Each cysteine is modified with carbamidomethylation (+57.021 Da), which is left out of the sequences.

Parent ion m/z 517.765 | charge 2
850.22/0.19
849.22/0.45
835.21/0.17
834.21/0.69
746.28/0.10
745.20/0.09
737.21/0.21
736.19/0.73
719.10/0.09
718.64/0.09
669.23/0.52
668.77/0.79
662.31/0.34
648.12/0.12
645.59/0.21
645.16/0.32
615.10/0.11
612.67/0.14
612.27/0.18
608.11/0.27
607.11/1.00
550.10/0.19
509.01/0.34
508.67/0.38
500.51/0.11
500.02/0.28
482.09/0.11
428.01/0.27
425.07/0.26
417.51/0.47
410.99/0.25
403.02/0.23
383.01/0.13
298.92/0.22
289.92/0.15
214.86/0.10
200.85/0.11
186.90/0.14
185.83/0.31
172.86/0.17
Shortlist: {"ANLEGFIDR": "weak, 50%", "ANLEGFLDR": "weak, 50%"}
Observed mass: 1033.515 Da
Assigned peaks, assuming the first: 289.92 -> y2, 403.02 -> y3, 550.10 -> y4, 607.11 -> y5, 736.19 -> y6, 849.22 -> y7, 425.07 -> y7++, 482.09 -> y8++, 185.83 -> b2, 298.92 -> b3, 428.01 -> b4, 745.20 -> b7, 719.10 -> y6-NH3, 410.99 -> b4-NH3, 615.10 -> b6-NH3, 508.67 -> precursor-H2O++, 608.11 -> y5 13C, 737.21 -> y6 13C, 850.22 -> y7 13C

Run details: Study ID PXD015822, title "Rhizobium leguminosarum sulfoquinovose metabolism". Species sampled: Rhizobium cf. leguminosarum. Conditions of this sample: material: whole cell lysate; treatment: sulfoquinovose. enzyme=trypsin. Fragmentation was carried out by CID, with LTQ Orbitrap Elite as the instrument. Fragment masses are of low resolution, good to about 0.5 m/z.